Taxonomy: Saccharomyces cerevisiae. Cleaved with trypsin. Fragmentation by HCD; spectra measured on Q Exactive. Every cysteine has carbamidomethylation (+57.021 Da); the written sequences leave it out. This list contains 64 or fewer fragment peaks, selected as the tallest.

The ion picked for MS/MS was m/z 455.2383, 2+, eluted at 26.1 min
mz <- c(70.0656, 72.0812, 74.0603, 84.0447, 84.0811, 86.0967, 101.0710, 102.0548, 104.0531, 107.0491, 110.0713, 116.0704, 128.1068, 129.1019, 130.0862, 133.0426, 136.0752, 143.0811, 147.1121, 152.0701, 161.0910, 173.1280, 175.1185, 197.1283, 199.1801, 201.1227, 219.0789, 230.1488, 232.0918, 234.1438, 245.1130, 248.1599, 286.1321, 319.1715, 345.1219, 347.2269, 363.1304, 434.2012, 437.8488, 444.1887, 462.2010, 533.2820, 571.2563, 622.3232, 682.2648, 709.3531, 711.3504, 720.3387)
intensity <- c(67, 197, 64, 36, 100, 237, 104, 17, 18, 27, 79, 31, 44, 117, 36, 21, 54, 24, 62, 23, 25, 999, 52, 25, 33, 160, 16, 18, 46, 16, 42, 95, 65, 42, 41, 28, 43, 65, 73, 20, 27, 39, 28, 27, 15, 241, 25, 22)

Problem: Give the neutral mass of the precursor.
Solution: Subtract 1.00728 from the m/z and multiply the result by 2: 908.462 Da.

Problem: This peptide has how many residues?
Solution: The peptide is 9 residues long.

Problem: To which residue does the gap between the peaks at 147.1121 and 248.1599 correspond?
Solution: Peak-to-peak difference 101.0478; matches threonine (T), residue mass 101.0477.

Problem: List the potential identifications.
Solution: TVSGSMVTK
How sure: very high

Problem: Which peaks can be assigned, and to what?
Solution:
m/z 72.0812: imm. V
m/z 74.0603: a1
m/z 84.0811: imm. K-NH3
m/z 104.0531: imm. M
m/z 129.1019: y1-H2O
m/z 130.0862: y1-NH3
m/z 147.1121: y1
m/z 173.1280: a2
m/z 201.1227: b2
m/z 219.0789: internal SM
m/z 230.1488: y2-H2O
m/z 232.0918: internal SGS
m/z 248.1599: y2
m/z 347.2269: y3
m/z 363.1304: internal SGSM
m/z 622.3232: y6
m/z 709.3531: y7

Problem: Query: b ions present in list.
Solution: b2.